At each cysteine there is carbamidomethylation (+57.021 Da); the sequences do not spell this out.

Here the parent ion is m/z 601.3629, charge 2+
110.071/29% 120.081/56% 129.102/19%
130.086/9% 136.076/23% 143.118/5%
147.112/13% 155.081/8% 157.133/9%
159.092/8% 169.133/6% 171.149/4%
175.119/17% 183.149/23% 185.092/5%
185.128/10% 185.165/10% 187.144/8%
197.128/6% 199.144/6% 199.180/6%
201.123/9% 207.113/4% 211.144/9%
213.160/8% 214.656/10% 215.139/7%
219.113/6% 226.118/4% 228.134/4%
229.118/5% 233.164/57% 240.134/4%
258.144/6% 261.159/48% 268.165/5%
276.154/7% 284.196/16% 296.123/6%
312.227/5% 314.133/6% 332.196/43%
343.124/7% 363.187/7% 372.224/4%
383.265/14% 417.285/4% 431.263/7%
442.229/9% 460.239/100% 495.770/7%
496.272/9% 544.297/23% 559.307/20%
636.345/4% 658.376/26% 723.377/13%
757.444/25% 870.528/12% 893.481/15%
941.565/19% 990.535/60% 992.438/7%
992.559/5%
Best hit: LFALVVVPSEK (firm)
Molecular formula: C58H96N12O15
Calculated mass: 1200.7118 Da
Precursor error: -0.5 ppm
Explained intensity: 64%
Bonds covered: 9 of 10
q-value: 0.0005
Order taken from the database: L1-F2
Peak assignments: {"120.081": "F immonium", "129.102": "y1-H2O", "130.086": "y1-NH3", "147.112": "y1", "157.133": "AL-CO internal", "169.133": "VP-CO internal", "171.149": "VV-CO internal", "185.092": "PS internal", "185.128": "AL internal", "185.165": "LV-CO internal", "197.128": "VP internal", "199.144": "VV internal", "213.160": "LV internal", "219.113": "FA internal", "233.164": "a2", "258.144": "y2-H2O", "261.159": "b2", "276.154": "y2", "284.196": "ALV internal", "296.123": "PSE-H2O internal", "312.227": "LVV internal", "314.133": "PSE internal", "332.196": "b3", "363.187": "y3", "383.265": "ALVV internal", "431.263": "FALV internal", "442.229": "y4-H2O", "460.239": "y4", "559.307": "y5", "658.376": "y6", "757.444": "y7", "870.528": "y8", "941.565": "y9"}

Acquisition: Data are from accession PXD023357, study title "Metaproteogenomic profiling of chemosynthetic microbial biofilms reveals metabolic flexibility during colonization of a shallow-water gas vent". Metaproteogenomic study of filamentous chemosynthetic microbial biofilms at a shallow-water CO2/H2S gas vent, comparing a young biofilm (grown 4 days on glass slides) with an established filament community on rocks. One sample of each stage was analysed by label-free metaproteomics, with metagenomes used for protein identification. Experimental condition: organism: microbial mat metagenome (Epsilon- and Gammaproteobacteria); material: filamentous microbial biofilm; setting: shallow-water marine gas vent, about 3 m depth; extract: total protein, Laemmli buffer and urea, in-gel trypsin digest; method: label-free nanoLC-MS/MS, C18, Q Exactive HF, data-dependent acquisition. Digestion: trypsin.